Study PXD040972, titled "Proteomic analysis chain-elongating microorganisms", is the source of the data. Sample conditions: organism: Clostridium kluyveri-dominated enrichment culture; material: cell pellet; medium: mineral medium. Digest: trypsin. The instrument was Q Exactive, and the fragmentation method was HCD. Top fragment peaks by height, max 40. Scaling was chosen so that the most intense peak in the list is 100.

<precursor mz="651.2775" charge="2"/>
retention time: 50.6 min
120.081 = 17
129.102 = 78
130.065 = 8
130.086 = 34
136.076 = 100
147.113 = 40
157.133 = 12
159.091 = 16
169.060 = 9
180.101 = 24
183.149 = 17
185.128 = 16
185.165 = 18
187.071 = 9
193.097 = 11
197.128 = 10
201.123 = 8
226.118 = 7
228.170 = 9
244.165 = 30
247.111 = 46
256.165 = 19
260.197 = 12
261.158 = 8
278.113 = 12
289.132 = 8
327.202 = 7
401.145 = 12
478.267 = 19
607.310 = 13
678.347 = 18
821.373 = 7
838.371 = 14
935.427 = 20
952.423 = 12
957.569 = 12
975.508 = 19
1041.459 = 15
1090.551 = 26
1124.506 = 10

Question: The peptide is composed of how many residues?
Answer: It contains 11 residues.

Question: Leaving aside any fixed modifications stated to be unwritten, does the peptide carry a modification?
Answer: Yes, carbamidomethylation on C5.

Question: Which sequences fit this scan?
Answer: EGYNC[Carbamidomethyl]AESMIK (99%)

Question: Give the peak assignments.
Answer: 129.102 = y1-H2O, 130.086 = y1-NH3, 136.076 = immonium Y, 147.113 = y1, 169.060 = b2-H2O, 187.071 = b2, 260.197 = y2, 478.267 = y4, 607.310 = y5, 678.347 = y6, 838.371 = y7, 952.423 = y8